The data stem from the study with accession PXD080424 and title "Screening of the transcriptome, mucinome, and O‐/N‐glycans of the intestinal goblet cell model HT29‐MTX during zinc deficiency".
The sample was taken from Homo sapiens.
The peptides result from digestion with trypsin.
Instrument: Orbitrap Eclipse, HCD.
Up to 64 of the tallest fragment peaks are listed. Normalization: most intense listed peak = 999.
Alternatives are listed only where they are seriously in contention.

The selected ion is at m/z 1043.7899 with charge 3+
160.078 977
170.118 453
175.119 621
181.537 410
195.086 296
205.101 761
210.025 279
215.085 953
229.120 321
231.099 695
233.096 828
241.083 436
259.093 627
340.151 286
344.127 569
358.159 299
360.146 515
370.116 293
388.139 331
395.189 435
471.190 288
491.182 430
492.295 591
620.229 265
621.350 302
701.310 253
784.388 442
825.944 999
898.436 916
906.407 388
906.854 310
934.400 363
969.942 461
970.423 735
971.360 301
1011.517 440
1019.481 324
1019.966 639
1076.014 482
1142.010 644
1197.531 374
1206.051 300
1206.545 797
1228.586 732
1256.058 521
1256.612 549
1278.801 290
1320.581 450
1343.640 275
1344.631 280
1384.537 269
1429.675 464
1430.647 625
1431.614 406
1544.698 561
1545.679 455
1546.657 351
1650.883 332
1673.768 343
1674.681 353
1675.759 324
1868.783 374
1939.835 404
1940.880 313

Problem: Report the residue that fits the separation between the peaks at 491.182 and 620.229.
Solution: The interval measures 129.047 and matches glutamate (E), residue mass 129.043.

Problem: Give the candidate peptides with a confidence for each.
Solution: MTEEEVEMLVAGHEDSNGC[+57.0215]INYEAFVR (99%)

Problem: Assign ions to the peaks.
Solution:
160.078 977 ?
170.118 453 ?
175.119 621 y_1
181.537 410 ?
195.086 296 ?
205.101 761 a_2
210.025 279 ?
215.085 953 b_2-H2O
229.120 321 ?
231.099 695 ?
233.096 828 b_2
241.083 436 ?
259.093 627 ?
340.151 286 ?
344.127 569 b_3-H2O
358.159 299 ?
360.146 515 ?
370.116 293 ?
388.139 331 int EEE
395.189 435 ?
471.190 288 ?
491.182 430 b_4
492.295 591 y_4
620.229 265 b_5
621.350 302 y_5
701.310 253 ?
784.388 442 y_6
825.944 999 ?
898.436 916 y_7
906.407 388 ?
906.854 310 ?
934.400 363 y_16^2
969.942 461 y_17^2
970.423 735 ?
971.360 301 ?
1011.517 440 y_8
1019.481 324 y_18^2
1019.966 639 ?
1076.014 482 y_19^2
1142.010 644 ?
1197.531 374 y_21-NH3^2
1206.051 300 y_21^2
1206.545 797 y_21^2 iso1
1228.586 732 y_10
1256.058 521 ?
1256.612 549 ?
1278.801 290 ?
1320.581 450 ?
1343.640 275 ?
1344.631 280 ?
1384.537 269 ?
1429.675 464 y_12
1430.647 625 ?
1431.614 406 ?
1544.698 561 y_13
1545.679 455 ?
1546.657 351 ?
1650.883 332 ?
1673.768 343 ?
1674.681 353 ?
1675.759 324 ?
1868.783 374 ?
1939.835 404 ?
1940.880 313 ?

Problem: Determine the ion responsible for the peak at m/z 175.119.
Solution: What appears at m/z 175.119 is y_1, namely the last residue (R), charge 1+.

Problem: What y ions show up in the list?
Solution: y1, y4, y5, y6, y7, y8, y10, y12, y13, y16, y17, y18, y19 and y21.

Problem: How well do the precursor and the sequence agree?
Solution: Calculated m/z: 1043.7915; error: -1.5 ppm.

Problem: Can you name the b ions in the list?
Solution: b2, b4 and b5.